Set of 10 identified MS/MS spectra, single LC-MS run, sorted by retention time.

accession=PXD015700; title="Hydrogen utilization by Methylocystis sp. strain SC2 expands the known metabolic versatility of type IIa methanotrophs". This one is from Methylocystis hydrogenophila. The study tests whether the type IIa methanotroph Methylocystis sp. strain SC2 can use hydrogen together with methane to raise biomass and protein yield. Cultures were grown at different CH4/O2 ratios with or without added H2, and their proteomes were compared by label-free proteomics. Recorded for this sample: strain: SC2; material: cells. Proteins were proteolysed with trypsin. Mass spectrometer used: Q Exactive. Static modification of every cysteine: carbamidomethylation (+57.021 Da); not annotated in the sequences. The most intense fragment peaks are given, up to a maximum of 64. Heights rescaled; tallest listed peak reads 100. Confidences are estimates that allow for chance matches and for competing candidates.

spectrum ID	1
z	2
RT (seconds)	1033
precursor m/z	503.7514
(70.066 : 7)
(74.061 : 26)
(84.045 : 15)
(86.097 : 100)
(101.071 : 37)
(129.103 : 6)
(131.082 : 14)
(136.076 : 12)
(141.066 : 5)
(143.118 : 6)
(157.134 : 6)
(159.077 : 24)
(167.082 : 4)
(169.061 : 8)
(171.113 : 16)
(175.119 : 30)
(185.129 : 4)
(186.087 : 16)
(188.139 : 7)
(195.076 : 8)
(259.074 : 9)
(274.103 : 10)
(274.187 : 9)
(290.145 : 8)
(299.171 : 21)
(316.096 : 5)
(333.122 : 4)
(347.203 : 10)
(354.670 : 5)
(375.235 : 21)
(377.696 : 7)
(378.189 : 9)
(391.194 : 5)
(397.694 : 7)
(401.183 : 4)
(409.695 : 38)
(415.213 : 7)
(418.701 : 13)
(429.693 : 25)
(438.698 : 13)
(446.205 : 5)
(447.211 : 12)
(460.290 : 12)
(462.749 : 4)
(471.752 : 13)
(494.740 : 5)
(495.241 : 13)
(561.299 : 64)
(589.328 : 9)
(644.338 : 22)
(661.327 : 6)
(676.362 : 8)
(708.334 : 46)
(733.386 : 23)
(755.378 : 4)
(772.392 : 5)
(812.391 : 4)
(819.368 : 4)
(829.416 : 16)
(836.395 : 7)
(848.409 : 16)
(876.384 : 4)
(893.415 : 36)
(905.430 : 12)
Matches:
1. LGQM(ox)GETVR [99%]
Annotated peaks: 86.097: immonium L/I, 561.299: y5, 708.334: y6, 409.695: y7-H2O 2+, 101.071: immonium Q, 893.415: y8, 175.119: y1, 74.061: immonium T, 644.338: y6-CH4SO, 375.235: y3, 299.171: b3, 171.113: b2, 186.087: internal-GQ, 829.416: y8-CH4SO, 84.045: immonium E-H2O, 495.241: precursor-NH3 2+, 418.701: y7 2+, 471.752: precursor-CH4SO 2+, 438.698: y8-NH3 2+, 447.211: y8 2+, 274.187: y2, 836.395: y7, 415.213: y8-CH4SO 2+, 143.118: a2, 446.205: b4, 354.670: y6 2+, 772.392: y7-CH4SO, 876.384: y8-NH3, 333.122: internal-GQM(ox), 819.368: y7-NH3

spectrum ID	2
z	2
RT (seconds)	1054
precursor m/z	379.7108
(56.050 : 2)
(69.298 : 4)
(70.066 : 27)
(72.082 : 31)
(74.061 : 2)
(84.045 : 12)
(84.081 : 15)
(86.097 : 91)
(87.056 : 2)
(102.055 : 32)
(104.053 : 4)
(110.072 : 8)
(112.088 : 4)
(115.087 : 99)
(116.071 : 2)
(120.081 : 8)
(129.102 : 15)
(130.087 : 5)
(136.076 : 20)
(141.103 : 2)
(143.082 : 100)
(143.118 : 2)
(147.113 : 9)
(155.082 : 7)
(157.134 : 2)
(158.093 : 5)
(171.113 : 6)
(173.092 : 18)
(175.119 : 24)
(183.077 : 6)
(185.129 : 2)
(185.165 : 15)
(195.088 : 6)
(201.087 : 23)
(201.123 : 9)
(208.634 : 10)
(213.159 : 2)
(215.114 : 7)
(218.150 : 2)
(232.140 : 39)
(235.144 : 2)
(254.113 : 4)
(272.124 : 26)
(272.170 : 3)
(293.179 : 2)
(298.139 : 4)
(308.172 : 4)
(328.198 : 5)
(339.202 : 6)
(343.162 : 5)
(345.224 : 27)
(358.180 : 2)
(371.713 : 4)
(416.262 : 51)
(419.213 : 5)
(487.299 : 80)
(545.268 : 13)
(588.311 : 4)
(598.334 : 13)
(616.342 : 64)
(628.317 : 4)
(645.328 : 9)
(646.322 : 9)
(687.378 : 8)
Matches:
1. AAEAALGR [99%]
Annotated peaks: 143.082: b2, 115.087: a2, 86.097: immonium L/I, 487.299: y5, 616.342: y6, 416.262: y4, 232.140: y2, 102.055: immonium E, 345.224: y3, 272.124: b3, 175.119: y1, 201.087: internal-AE, 173.092: internal-AE-CO, 598.334: y6-H2O, 84.045: immonium E-H2O, 208.634: y4 2+, 687.378: y7, 215.114: y2-NH3, 171.113: internal-LG, 183.077: internal-AE-H2O, 343.162: b4, 158.093: y1-NH3, 328.198: y3-NH3, 254.113: b3-H2O, 112.088: immonium R-NH3, 157.134: internal-AL-CO, 185.129: internal-AL, 143.118: internal-LG-CO

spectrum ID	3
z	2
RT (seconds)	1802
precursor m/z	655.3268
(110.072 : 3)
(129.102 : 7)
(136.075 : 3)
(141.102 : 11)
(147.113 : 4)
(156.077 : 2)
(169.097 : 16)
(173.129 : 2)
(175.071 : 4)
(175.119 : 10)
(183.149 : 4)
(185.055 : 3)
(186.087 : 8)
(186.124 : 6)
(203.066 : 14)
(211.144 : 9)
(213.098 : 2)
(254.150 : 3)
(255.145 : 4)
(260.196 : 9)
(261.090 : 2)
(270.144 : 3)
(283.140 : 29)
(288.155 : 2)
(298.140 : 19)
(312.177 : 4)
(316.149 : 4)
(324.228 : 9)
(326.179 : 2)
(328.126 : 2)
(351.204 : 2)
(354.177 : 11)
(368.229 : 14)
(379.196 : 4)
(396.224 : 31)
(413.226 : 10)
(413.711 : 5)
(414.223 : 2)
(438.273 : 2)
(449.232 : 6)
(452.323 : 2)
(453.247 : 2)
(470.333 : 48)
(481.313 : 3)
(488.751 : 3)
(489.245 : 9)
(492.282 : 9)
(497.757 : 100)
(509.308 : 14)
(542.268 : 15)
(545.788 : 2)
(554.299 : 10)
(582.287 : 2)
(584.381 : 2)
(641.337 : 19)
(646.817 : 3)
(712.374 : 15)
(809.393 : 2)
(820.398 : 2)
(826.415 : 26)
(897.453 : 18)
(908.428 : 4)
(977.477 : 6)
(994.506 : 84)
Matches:
1. DSLPANAVETHR [99%]
Annotated peaks: 497.757: y9 2+, 994.506: y9, 396.224: internal-LPAN, 283.140: internal-PAN, 826.415: y7, 641.337: y5, 298.140: b3-H2O, 897.453: y8, 169.097: internal-PA, 542.268: y4, 712.374: y6, 203.066: b2, 141.102: internal-PA-CO, 354.177: internal-PANA, 175.119: y1, 554.299: y10 2+, 413.226: y3, 211.144: internal-LP, 489.245: y9-NH3 2+, 186.087: internal-AN, 977.477: y9-NH3, 449.232: y8 2+, 413.711: y7 2+, 175.071: a2, 183.149: internal-LP-CO, 316.149: b3, 312.177: y2, 185.055: b2-H2O, 110.072: immonium H, 646.817: precursor-NH3 2+, 488.751: y9-H2O 2+, 809.393: y7-NH3, 453.247: internal-PANAV, 288.155: a3, 582.287: internal-PANAVE, 545.788: y10-NH3 2+

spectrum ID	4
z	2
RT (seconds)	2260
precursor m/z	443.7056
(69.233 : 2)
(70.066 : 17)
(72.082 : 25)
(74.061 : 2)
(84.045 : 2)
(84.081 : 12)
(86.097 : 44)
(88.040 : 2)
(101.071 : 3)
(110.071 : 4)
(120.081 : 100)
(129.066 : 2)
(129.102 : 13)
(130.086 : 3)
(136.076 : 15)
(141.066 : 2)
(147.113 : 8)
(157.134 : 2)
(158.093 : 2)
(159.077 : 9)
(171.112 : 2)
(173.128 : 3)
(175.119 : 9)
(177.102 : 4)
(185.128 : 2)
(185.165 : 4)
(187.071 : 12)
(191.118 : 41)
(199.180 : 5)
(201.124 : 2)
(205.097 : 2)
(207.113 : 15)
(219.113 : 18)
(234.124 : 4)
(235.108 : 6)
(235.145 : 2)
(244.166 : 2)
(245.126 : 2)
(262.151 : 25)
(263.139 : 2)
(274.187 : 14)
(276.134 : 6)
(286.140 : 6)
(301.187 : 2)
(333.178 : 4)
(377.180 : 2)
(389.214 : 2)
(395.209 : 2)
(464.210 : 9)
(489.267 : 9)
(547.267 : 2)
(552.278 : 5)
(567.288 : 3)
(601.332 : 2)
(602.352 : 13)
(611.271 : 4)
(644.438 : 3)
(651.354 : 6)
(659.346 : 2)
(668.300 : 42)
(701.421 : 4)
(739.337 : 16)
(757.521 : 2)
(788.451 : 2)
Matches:
1. FAGFSDSR [99%]
Annotated peaks: 120.081: immonium F, 668.300: y6, 191.118: a2, 262.151: y2, 219.113: b2, 739.337: y7, 207.113: internal-FS-CO, 175.119: y1, 464.210: y4, 276.134: b3, 235.108: internal-FS, 177.102: internal-GF-CO, 101.071: internal-AG-CO, 129.066: internal-AG, 377.180: y3, 88.040: immonium D, 158.093: y1-NH3, 245.126: y2-NH3, 205.097: internal-GF

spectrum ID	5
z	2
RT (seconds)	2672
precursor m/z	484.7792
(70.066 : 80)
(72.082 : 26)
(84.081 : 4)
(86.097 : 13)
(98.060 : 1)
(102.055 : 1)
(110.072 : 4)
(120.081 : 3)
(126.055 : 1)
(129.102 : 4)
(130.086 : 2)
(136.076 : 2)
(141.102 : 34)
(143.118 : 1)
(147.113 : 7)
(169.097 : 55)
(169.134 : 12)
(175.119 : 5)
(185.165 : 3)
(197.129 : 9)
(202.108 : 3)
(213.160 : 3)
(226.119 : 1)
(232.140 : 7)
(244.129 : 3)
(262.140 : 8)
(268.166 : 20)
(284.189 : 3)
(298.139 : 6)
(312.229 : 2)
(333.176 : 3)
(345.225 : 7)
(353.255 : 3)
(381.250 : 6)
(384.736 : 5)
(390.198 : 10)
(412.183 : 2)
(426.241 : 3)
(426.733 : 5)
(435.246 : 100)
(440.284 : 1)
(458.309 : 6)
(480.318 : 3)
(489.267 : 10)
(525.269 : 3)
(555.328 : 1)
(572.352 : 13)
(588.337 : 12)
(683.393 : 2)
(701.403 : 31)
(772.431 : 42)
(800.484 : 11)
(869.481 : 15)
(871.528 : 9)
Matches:
1. VPAENLIGR [99%]
Annotated peaks: 435.246: y8 2+, 70.066: immonium P, 169.097: internal-PA, 772.431: y7, 141.102: internal-PA-CO, 72.082: immonium V, 268.166: b3, 869.481: y8, 86.097: immonium L/I, 572.352: y5, 169.134: a2, 197.129: b2, 345.225: y3, 232.140: y2, 458.309: y4, 298.139: internal-PAE, 175.119: y1, 426.733: y8-NH3 2+, 426.241: y8-H2O 2+, 525.269: internal-PAENL, 412.183: internal-PAEN, 555.328: y5-NH3, 102.055: immonium E

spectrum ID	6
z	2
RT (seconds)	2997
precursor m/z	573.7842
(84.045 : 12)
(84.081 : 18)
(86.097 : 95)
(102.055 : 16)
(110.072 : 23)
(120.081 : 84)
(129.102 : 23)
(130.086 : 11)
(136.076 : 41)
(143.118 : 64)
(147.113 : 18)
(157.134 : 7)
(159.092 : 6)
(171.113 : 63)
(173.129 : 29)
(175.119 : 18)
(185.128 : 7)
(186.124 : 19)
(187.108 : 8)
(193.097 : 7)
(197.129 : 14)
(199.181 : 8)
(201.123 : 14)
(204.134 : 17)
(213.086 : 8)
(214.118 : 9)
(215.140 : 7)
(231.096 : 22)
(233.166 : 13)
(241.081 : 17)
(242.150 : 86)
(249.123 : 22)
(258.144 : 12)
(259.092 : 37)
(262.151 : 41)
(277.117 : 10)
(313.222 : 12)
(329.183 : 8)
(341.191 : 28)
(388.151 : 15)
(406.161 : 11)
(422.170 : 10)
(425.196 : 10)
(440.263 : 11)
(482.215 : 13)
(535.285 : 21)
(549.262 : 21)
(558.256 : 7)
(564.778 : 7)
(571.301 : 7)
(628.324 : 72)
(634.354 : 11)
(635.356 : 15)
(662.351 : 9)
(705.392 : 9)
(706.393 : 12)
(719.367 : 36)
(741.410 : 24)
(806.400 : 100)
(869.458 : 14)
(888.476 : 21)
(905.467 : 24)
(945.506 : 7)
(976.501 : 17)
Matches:
1. EEFLGMVHGK [99%]
Annotated peaks: 86.097: immonium L/I, 120.081: immonium F, 628.324: y6, 259.092: b2, 341.191: y3, 741.410: y7, 129.102: y1-H2O, 110.072: immonium H, 231.096: a2, 888.476: y8, 186.124: y2-H2O, 84.081: immonium K-NH3, 147.113: y1, 241.081: b2-H2O, 204.134: y2, 102.055: a1, 388.151: b3-H2O, 84.045: immonium E-H2O, 440.263: y4, 130.086: y1-NH3, 406.161: b3, 425.196: internal-GMVH, 187.108: y2-NH3, 571.301: y5, 564.778: precursor-H2O 2+, 558.256: b5-H2O
Probably mixed in: GLAVSGLTADSR [z=2] - 171.113: b2, 175.119: y1, 242.150: b3, 262.151: y2, 549.262: y5, 662.351: y6, 719.367: y7, 806.400: y8, 905.467: y9, 976.501: y10

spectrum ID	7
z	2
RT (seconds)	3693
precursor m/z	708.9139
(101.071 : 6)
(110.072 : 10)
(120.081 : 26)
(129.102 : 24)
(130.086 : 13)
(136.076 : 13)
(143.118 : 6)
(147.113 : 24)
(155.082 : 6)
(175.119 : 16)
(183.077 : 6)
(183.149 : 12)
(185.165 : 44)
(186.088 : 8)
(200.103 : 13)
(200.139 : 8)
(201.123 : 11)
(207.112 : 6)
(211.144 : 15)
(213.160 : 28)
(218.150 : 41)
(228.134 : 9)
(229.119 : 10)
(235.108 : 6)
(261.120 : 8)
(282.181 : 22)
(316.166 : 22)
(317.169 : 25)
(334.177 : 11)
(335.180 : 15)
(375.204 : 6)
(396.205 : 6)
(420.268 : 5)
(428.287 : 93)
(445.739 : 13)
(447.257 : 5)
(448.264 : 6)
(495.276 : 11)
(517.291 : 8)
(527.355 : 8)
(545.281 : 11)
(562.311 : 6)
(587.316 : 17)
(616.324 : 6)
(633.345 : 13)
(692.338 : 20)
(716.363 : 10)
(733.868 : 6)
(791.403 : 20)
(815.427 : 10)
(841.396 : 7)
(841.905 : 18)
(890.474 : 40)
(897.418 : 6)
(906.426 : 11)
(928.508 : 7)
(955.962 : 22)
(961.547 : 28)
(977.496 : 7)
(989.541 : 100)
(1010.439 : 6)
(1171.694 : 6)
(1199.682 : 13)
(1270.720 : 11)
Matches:
1. RVTGYDVVVPLAK [99%]
Annotated peaks: 989.541: b9, 428.287: y4, 218.150: y2, 890.474: b8, 961.547: a9, 129.102: y1-H2O, 147.113: y1, 282.181: internal-PLA, 692.338: b6, 791.403: b7, 211.144: internal-PL, 1199.682: b11, 136.076: immonium Y, 130.086: y1-NH3, 445.739: b8 2+, 183.149: internal-PL-CO, 201.123: y2-NH3, 495.276: b9 2+, 1270.720: b12, 200.139: y2-H2O, 527.355: y5, 396.205: b7 2+

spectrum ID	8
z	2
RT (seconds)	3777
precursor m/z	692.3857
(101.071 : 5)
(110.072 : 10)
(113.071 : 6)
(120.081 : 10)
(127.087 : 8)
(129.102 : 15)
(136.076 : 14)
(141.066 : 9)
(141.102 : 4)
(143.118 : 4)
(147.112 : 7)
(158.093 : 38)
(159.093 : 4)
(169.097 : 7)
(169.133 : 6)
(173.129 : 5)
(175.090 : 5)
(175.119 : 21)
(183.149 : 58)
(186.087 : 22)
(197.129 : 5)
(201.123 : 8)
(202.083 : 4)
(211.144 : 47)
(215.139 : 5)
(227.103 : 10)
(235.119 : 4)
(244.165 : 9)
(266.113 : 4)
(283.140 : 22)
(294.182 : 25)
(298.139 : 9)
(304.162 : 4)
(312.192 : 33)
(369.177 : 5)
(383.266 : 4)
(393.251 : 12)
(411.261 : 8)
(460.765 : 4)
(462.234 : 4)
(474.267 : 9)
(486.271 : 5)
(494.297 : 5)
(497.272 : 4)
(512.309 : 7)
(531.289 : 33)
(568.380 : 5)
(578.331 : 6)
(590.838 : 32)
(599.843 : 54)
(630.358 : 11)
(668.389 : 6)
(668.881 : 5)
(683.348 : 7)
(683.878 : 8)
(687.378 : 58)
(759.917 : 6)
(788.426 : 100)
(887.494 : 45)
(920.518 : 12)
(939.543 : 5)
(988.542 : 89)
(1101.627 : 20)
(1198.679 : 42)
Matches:
1. NAPLTVTGVGGLER [99%]
Annotated peaks: 788.426: y8, 988.542: y10, 183.149: internal-PL-CO, 687.378: y7, 599.843: y12 2+, 211.144: internal-PL, 887.494: y9, 1198.679: y12, 158.093: a2, 531.289: y5, 312.192: internal-PLT, 590.838: y12-H2O 2+, 294.182: internal-PLT-H2O, 283.140: b3, 186.087: b2, 175.119: y1, 1101.627: y11, 630.358: y6, 474.267: y4, 201.123: internal-TV, 411.261: internal-PLTV, 169.097: internal-AP, 512.309: internal-PLTVT, 578.331: b6-H2O, 197.129: internal-LT-H2O, 173.129: internal-TV-CO, 215.139: internal-LT, 497.272: b5, 266.113: b3-NH3, 304.162: y2, 141.102: internal-AP-CO

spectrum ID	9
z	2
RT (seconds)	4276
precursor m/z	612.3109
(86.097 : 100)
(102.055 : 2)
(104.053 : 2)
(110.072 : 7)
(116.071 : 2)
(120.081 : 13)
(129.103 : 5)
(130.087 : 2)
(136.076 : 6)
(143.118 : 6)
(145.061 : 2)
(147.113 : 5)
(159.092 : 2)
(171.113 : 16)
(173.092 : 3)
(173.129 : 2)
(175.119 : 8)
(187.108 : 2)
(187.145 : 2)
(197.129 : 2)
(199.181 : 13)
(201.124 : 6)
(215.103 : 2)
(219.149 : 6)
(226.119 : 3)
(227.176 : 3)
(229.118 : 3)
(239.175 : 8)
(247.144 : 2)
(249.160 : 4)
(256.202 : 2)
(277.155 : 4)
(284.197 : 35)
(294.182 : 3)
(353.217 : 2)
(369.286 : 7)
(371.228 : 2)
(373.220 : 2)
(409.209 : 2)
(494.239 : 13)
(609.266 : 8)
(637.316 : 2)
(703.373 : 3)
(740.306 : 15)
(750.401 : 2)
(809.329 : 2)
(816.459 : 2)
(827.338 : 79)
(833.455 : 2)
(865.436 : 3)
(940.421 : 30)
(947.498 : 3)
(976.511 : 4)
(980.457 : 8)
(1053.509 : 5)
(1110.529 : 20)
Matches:
1. IGLISMDSTMR [99%]
Annotated peaks: 86.097: immonium L/I, 827.338: y7, 284.197: b3, 940.421: y8, 1110.529: y10, 171.113: b2, 740.306: y6, 494.239: y4, 199.181: internal-LI-CO, 175.119: y1, 609.266: y5, 143.118: a2, 201.124: internal-IS, 1053.509: y9, 227.176: internal-LI, 371.228: internal-GLIS, 809.329: y7-H2O, 256.202: a3, 104.053: immonium M, 173.129: internal-IS-CO

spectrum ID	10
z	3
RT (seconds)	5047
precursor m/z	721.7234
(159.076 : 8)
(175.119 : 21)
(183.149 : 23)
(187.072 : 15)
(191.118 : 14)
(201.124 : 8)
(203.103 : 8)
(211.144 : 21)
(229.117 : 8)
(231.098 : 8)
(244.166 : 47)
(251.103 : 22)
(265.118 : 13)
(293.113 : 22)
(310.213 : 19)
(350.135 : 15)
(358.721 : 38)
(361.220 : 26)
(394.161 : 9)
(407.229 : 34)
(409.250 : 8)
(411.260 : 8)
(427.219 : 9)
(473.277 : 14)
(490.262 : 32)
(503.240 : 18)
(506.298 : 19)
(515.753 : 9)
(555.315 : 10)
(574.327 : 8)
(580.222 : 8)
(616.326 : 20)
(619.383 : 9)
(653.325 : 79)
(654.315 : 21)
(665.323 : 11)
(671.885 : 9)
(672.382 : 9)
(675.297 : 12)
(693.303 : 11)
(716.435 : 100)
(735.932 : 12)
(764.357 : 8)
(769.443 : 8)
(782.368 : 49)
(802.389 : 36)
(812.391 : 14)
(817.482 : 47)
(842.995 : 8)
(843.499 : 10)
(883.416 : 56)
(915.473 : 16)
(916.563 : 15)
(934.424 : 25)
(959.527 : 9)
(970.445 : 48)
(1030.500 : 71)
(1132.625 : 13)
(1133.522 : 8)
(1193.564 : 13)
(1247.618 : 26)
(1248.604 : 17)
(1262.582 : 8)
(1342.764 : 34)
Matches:
1. ADYETLKPLSEVTPIVYPK [99%]
Annotated peaks: 716.435: y6, 244.166: y2, 817.482: y7, 358.721: y6 2+, 407.229: y3, 1342.764: y12, 1247.618: b11, 506.298: y4, 310.213: internal-PIV, 187.072: b2, 350.135: b3, 473.277: internal-PIVY, 1132.625: y10, 675.297: b6-H2O, 735.932: y13 2+, 693.303: b6, 843.499: y15 2+ isotope, 672.382: y12 2+ isotope, 394.161: internal-YET, 671.885: y12 2+, 427.219: internal-PLSE, 619.383: y5, 580.222: b5, 159.076: a2, 842.995: y15 2+, 411.260: internal-VTPI